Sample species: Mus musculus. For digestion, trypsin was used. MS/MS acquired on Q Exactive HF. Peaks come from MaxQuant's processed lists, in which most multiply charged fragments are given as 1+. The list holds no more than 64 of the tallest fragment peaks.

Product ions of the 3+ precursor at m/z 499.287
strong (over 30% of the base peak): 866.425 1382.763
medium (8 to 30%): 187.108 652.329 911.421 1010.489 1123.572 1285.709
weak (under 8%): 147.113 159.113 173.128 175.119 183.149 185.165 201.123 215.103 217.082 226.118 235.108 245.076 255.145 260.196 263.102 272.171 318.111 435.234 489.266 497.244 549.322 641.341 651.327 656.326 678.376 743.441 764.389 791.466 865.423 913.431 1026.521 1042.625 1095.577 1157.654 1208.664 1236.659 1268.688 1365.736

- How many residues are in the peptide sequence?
  It has 13 residues.

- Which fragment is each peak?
  y1 +K at 147.113, y2 +L at 260.196, y9 at 1042.625, y10 +D at 1157.654, y11 +Q at 1285.709, y12 +P at 1382.763, b10 at 1123.572, b11 +L at 1236.659, y11-NH3 at 1268.688, y12-NH3 at 1365.736, a2 at 183.149, a10 at 1095.577, a11 at 1208.664, int(SE) at 217.082, int(PQ) at 226.118, int(PQDR) at 497.244

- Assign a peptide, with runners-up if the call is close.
  IPQDRPTSEVLLK
Posterior probability: 0.99

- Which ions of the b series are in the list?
  b10 and b11.

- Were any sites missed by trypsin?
  Count: 0.